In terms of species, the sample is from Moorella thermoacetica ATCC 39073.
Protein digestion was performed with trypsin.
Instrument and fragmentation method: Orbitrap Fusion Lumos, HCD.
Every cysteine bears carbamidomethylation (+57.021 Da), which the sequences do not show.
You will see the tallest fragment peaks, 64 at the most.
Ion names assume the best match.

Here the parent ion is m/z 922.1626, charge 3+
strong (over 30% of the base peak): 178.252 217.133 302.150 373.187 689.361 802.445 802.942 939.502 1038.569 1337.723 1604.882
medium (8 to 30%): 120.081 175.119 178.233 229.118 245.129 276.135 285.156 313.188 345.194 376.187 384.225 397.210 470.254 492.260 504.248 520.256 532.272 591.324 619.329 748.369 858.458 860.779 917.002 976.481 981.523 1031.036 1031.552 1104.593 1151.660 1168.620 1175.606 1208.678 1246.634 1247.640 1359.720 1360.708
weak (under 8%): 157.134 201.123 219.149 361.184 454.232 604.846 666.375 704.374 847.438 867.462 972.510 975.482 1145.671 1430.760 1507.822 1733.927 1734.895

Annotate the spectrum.
175.119: y1
361.184: y3
689.361: y6
802.445: y7
939.502: y8
470.254: y8++
1038.569: y9
1151.660: y10
1208.678: y11
604.846: y11++
1337.723: y12
1507.822: y14
1604.882: y15
802.942: y15++
1733.927: y16
867.462: y16++
917.002: y17++
981.523: y18++
1104.593: y20++
1168.620: y22++
704.374: b7
1031.552: b10
858.458: y16-H2O++
972.510: y18-H2O++
157.134: a2
201.123: int(IS)
217.133: int(PF-CO)
229.118: int(VE)
245.129: int(PF)
276.135: int(FGA)
302.150: int(PFG)
313.188: int(QLA)
373.187: int(APFG)
376.187: int(FVE)
397.210: int(EPGI)
454.232: int(PGIEG)
520.256: int(PFGAF)
619.329: int(PFGAFV)
120.081: imm. F

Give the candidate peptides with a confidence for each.
LAPFGAFVEVEPGIEGLVHISQLADR (0.99)

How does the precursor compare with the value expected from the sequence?
The calculated m/z comes out at 922.1605, for an error of +2.3 ppm.

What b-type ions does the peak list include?
b7 and b10.